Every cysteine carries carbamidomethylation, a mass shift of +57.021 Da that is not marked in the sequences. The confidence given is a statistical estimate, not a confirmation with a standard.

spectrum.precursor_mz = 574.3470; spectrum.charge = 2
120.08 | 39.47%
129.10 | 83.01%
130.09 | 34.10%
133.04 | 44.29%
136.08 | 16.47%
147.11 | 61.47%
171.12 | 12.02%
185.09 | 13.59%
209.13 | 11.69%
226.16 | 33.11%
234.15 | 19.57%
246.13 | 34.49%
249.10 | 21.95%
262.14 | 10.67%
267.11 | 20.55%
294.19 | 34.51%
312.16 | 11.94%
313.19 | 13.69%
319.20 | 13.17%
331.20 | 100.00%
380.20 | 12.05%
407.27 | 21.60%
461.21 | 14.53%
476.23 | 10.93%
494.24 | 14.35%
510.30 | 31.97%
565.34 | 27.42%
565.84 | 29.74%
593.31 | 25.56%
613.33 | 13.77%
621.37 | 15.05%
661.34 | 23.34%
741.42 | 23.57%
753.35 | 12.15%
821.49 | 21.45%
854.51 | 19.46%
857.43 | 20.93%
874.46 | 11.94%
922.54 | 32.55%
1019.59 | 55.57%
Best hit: KPTTVVDIFK (confidence 0.99)
PTMs: none | Molecular formula: C54H90N12O15 | Theoretical neutral mass: 1146.6649 Da | Mass error: +12.7 ppm | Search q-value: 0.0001 | From protein: phosphoenolpyruvate--glycerone phosphotransferase (dhaL, A0AAW9K7H3) | Protein positions: 55-64 | Protein's organism: Carnobacterium maltaromaticum | Precursor neutral mass: 1146.679 Da | Order taken from the database: T4-V5, V6-D7
What each peak is: y1-H2O (129.10), y1 (147.11), y9 (1019.59), imm(F) (120.08), y2 (294.19), y1-NH3 (130.09), b2 (226.16), y8 (922.54), y9 2+ (510.30), precursor-NH3 2+ (565.84), precursor-H2O 2+ (565.34), b7 (741.42), y3 (407.27), y7 (821.49), b8 (854.51), y5 (621.37), PTTVVD internal (613.33), b2-NH3 (209.13)

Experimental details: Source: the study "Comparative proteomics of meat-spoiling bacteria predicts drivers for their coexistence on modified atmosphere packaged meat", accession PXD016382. Recorded for this sample: material: bacterial cells; medium: meat simulation medium; time: exponential growth phase. Proteins were proteolysed with trypsin. The measurements used Q Exactive HF-X as the mass spectrometer and HCD for fragmentation.